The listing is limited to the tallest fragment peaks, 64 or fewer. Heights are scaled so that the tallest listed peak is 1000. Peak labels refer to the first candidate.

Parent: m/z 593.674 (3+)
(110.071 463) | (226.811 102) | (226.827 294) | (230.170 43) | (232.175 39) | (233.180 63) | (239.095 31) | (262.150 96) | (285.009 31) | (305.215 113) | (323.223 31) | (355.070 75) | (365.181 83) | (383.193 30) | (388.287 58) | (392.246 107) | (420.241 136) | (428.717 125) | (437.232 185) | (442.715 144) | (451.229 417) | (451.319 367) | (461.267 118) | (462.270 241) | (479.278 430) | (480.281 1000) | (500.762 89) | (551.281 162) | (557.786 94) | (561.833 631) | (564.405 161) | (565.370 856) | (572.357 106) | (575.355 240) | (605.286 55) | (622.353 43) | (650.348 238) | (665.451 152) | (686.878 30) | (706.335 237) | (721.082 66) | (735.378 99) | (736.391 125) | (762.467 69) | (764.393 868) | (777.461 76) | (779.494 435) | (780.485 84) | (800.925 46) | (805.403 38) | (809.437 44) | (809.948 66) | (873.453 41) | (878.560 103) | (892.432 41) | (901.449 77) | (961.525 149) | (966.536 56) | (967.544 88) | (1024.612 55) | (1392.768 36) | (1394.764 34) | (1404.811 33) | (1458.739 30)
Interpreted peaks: immonium H 110.071, intact tag 305.215, a1 392.246, b1 420.241, b5-NH3++ 442.715, b5++ 451.229, y1 451.319, b6++ 500.762, b2 551.281, b7++ 557.786, y2 564.405, a3 622.353, b3 650.348, y3 665.451, y4-NH3 762.467, b4 764.393, y4 779.494, a5 873.453, y5 878.560, b5 901.449
Sequence: [TMTpro]-DMVNHVNTLK[TMTpro], very strong
PTMs: a TMTpro tag on the N-terminus and a TMTpro tag on K10; Elemental formula: C65[13C]14H133N17[15N]4O22S; Explained intensity: 40%; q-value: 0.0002; Protein's organism: Bdellovibrio bacteriovorus; Order not shown by the fragments: none

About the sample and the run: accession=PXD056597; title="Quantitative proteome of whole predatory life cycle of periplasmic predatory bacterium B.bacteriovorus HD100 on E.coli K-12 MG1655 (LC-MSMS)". Derived from Bdellovibrio bacteriovorus HD100. Conditions of this sample: strain: HD100 and K-12 MG1655; material: cell pellet; genotype: wild type; medium: Ca/HEPES buffer. The digest was prepared with trypsin. These spectra were measured on Orbitrap Fusion Lumos.